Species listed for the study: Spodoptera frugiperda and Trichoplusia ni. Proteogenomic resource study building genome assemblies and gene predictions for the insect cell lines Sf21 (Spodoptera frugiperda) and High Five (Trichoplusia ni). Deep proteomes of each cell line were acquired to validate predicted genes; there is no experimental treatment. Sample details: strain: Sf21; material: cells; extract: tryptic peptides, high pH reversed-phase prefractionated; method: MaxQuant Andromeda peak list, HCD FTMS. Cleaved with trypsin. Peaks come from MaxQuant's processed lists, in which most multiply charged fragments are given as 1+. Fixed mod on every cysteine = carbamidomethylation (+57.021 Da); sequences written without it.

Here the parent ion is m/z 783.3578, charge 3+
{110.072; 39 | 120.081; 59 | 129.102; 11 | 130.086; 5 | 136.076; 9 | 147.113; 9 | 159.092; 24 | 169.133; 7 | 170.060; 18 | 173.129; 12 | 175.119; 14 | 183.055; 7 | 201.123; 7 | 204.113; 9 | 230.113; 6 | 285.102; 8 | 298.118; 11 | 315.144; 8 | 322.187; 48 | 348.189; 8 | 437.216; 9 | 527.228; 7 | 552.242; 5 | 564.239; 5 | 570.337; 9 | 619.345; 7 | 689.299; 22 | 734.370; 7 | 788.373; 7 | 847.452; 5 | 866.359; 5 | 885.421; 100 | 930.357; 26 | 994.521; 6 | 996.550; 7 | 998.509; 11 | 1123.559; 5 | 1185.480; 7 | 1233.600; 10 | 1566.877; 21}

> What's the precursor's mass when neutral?
From (m/z − 1.00728) × 3 we get 2347.052 Da.

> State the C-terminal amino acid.
R, arginine.

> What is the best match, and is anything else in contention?
HM[+15.9949]LESSGGDVSSFIPVHDDFR 99%

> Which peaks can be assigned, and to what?
- 885.421: y7
- 120.081: imm. F
- 322.187: y2
- 110.072: imm. H
- 930.357: b9
- 689.299: y5
- 175.119: y1
- 998.509: y8
- 437.216: y3
- 348.189: int SFI
- 285.102: b2
- 1185.480: b12-18
- 788.373: y6
- 527.228: b4
- 564.239: int PVHDD
- 552.242: y4
- 866.359: b9-64

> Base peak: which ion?
The ion observed at m/z 885.421 is y7. It represents the last 7 residues (PVHDDFR), charge 1+.

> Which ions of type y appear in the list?
y1, y2, y3, y4, y5, y6, y7 and y8.

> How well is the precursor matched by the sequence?
Since the calculated m/z is 783.3586, the error works out to -1.0 ppm.

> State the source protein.
von Willebrand factor A domain-containing protein 8 (LOC118268963, A0A9R0EYY8, Spodoptera frugiperda), residues 860 to 880 (not unique: other genes encoding it, 1).